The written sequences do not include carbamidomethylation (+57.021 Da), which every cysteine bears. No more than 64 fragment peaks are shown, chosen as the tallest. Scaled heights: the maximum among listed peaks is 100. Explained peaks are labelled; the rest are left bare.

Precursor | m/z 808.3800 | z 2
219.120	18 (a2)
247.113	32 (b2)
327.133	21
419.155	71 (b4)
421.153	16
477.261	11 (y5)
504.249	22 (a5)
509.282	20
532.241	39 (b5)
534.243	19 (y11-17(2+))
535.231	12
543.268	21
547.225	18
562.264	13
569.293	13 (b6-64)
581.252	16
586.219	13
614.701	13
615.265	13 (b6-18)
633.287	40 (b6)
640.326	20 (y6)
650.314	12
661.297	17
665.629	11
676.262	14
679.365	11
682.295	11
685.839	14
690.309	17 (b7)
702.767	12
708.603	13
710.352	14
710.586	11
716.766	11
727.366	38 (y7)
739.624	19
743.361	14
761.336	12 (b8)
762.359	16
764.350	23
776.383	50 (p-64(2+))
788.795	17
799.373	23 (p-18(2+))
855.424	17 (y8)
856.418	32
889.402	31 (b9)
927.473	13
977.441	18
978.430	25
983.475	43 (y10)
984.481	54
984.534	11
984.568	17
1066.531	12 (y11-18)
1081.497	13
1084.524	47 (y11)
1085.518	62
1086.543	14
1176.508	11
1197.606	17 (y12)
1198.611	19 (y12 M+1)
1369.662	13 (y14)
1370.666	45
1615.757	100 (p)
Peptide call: M(+15.99)VGDITGAQSYASTAK
Match probability: 99%
Alternatives: none
PTMs: oxidation on M1; Theoretical neutral mass: 1614.7559 Da; Precursor mass error: -6.5 ppm; Cleavages seen: 9 of 15; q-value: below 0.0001; Measured neutral mass: 1614.745 Da; Residues whose order the peaks leave open: M1-V2, G3-D4, A12-K16

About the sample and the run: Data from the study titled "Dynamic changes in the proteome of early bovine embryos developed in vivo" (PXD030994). organism=Bos taurus. Conditions of this sample: strain: Holstein (donor dams); material: pooled embryos; setting: developed in vivo; time: blastocyst. The digestion used trypsin. Which instrument? timsTOF Pro.